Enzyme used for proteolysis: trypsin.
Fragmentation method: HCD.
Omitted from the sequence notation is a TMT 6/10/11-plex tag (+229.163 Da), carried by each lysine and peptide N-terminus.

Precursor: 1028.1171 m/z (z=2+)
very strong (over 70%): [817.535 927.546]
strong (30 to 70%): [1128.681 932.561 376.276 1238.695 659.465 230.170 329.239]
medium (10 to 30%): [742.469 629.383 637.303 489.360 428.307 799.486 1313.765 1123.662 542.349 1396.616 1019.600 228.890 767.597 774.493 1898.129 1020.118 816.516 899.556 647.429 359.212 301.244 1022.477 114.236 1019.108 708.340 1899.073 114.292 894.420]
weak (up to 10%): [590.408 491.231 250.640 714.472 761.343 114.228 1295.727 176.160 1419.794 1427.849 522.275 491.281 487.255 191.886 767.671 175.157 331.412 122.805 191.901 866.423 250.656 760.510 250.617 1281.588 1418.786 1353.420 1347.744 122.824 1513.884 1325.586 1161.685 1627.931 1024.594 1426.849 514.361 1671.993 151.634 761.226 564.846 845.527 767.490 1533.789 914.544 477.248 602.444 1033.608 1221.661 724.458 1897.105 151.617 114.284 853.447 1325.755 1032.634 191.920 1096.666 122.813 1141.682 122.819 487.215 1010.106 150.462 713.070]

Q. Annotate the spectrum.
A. {"y1+ +K": 376.276, "y2+ +I": 489.360, "y3+ +T": 590.408, "y4+ +G": 647.429, "y5+ +L": 760.510, "y6+ +G": 817.535, "y7+ +D": 932.561, "y9+ +PV": 1128.681, "y9++": 564.846, "y11+ +GQ": 1313.765, "y12+ +L": 1426.849, "y13+ +S": 1513.884, "y14+ +N": 1627.931, "b1+ +V": 329.239, "b2+ +V": 428.307, "b3+ +N": 542.349, "b4+ +S": 629.383, "b5+ +L": 742.469, "b6+ +G": 799.486, "b7+ +Q": 927.546, "b8+ +P": 1024.594, "b9+ +V": 1123.662, "b10+ +D": 1238.695, "b11+ +G": 1295.727, "y7-H2O+": 914.544, "b5-H2O+": 724.458, "b10-NH3+": 1221.661, "a1+": 301.244, "a5+": 714.472, "a7+": 899.556, "precursor-H2O++": 1019.108, "precursor-NH3++": 1019.600, "tag ion": 230.170, "y12+ isotope": 1427.849}

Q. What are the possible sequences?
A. VVNSLGQPVDGLGTIK
Confidence: 99%
Other candidates: none found

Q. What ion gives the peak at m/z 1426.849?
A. At m/z 1426.849: y12+, corresponding to the last 12 residues (LGQPVDGLGTIK), charge 1+.

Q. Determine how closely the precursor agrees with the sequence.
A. Calculated m/z 1028.1143 implies an error of +2.7 ppm.

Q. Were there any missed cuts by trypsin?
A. Missed cleavages: none.

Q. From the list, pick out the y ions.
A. y1, y2, y3, y4, y5, y6, y7, y9, y11, y12, y13 and y14.